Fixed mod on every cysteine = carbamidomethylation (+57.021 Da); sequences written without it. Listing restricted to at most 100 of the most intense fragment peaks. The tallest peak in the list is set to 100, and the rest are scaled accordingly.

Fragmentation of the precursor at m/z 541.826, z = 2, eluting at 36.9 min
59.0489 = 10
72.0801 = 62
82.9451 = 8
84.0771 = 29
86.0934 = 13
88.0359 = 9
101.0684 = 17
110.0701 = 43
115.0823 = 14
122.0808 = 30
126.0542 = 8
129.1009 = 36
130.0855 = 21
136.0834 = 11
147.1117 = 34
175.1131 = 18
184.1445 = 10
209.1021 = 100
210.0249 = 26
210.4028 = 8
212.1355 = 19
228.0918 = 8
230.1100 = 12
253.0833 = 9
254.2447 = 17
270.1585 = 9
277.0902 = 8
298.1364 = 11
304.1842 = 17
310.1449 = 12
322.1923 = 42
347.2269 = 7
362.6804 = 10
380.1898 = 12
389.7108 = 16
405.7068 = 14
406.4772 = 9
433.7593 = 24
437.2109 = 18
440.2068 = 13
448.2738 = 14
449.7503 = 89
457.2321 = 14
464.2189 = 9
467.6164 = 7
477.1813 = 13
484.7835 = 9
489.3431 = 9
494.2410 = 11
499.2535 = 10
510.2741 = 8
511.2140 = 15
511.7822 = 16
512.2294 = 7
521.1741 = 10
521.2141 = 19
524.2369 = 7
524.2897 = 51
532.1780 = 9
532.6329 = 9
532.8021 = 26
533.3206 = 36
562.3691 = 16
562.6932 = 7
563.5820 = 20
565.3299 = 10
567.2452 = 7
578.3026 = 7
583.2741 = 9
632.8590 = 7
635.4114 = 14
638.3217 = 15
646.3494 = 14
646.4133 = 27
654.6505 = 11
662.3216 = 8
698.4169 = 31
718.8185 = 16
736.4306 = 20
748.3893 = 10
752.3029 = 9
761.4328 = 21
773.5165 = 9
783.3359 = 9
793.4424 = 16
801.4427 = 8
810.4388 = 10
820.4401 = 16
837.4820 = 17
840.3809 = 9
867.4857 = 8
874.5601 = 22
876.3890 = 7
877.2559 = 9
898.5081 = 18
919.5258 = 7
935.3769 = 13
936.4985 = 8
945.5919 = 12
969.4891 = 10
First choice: HATLVLTTVK, good, 90%
PTMs: none; Chemical formula: C49H87N13O14; Calculated mass: 1081.6495 Da; Share of listed intensity explained: 25%; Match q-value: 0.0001; Neutral mass: 1081.637 Da
Peaks accounted for: 72.0801 is Imm-V, 110.0701 is Imm-H, 129.1009 is y(1)-H2O+, 130.0855 is y(1)-NH3+, 147.1117 is y(1)+, 209.1021 is b(2)+, 347.2269 is y(3)+, 448.2738 is y(4)+, 533.3206 is parent-NH3++, 736.4306 is b(7)+, 837.4820 is b(8)+, 874.5601 is y(8)+, 945.5919 is y(9)+

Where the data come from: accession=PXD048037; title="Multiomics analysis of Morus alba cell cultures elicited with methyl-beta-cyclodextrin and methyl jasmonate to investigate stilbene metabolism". The sample derives from Morus alba. Sample conditions: material: suspension culture cells; extract: total protein, phenol extraction, tryptic digest. The proteins were cleaved with trypsin. Instrument and fragmentation method: 6550 iFunnel Q-TOF LC/MS, CID.